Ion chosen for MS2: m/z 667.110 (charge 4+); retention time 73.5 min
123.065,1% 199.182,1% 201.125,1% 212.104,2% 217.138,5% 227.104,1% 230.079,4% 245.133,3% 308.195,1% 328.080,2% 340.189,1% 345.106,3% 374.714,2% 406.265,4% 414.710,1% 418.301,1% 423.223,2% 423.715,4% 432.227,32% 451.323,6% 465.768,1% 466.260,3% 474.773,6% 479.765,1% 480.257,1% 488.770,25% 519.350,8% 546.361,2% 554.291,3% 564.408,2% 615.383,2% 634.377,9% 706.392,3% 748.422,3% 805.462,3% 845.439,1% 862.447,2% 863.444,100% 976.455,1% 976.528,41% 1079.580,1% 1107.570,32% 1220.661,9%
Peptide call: (tmtpro)-LQC(cam)VPNPELLQTEDC(cam)LK(tmtpro)
Conf.: high
Calculated monoisotopic mass: 2664.4112 Da; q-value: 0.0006; Protein match: Protein VAC14 homolog (Vac14, Q80WQ2); Residues: 717-733; Species: Mus musculus; Observed mass: 2664.411 Da
Annotated peaks: 418.30 b1; 451.32 y1; 546.36 b2; 564.41 y2; 706.39 b3; 805.46 b4

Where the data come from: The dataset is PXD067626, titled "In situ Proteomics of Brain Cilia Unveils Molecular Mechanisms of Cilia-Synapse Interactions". The sample analysed here came from Mus musculus. Proteolysis: trypsin. Fragmentation was carried out by HCD.